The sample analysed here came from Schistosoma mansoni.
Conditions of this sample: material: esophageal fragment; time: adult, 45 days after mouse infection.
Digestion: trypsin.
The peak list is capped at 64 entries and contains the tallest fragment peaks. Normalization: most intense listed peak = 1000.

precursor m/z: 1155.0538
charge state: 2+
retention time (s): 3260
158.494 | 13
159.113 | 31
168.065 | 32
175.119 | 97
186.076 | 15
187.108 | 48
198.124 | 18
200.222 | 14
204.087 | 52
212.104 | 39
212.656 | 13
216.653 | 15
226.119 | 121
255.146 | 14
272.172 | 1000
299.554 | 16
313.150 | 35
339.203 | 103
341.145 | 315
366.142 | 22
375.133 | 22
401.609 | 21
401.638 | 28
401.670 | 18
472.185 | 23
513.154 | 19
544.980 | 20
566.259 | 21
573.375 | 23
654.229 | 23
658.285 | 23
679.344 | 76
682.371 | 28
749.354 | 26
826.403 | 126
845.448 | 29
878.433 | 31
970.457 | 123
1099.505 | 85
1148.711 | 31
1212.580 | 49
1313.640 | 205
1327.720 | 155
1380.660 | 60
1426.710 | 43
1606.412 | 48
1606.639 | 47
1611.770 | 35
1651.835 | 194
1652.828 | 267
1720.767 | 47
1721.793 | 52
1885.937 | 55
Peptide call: SVMPGGEPQITLEGSPVENDPR
Estimated confidence: fairly confident
Mods: none | Chemical formula: C97H157N27O36S | Bonds covered: 10 of 21 | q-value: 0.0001
Ions assigned:
175.119	y1
272.172	y2
826.403	y7
970.457	y9
1099.505	y10
1212.580	y11
1313.640	y12
1426.710	y13
1651.835	y15
187.108	b2
658.285	b7
255.146	y2-17
159.113	a2
198.124	int. PQ-28
212.104	int. PGG
226.119	int. PQ
339.203	int. PQI
341.145	int. PGGE
566.259	int. PGGEPQ
1652.828	y15 M+1